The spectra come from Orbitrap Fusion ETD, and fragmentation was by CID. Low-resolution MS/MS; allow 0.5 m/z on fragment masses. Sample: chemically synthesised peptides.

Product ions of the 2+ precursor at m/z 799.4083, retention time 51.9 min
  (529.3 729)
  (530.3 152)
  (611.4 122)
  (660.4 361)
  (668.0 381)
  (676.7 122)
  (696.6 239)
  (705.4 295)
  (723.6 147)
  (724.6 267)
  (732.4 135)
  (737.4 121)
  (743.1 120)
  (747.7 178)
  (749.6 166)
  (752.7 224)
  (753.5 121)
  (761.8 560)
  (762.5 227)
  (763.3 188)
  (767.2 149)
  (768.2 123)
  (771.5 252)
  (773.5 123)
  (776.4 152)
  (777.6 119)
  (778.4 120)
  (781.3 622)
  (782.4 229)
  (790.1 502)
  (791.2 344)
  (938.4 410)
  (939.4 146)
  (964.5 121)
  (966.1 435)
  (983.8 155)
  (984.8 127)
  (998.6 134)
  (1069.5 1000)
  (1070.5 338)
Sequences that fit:
- NDHLPTIFMPSVGLG, 90%
PTMs: none
Chemical formula: C72H112N18O21S
Calculated mass: 1596.7970 Da
Bond coverage: 2 of 14
Termini: one end was not made by the enzyme
Residues whose order the peaks leave open: N1-F8, P10-G15
Marked peaks: y6 529.3, y7 660.4, b8 938.4, b9 1069.5, b7-18 773.5, precursor-18^2 790.1, y6+i 530.3, b8+i 939.4, b9+i 1070.5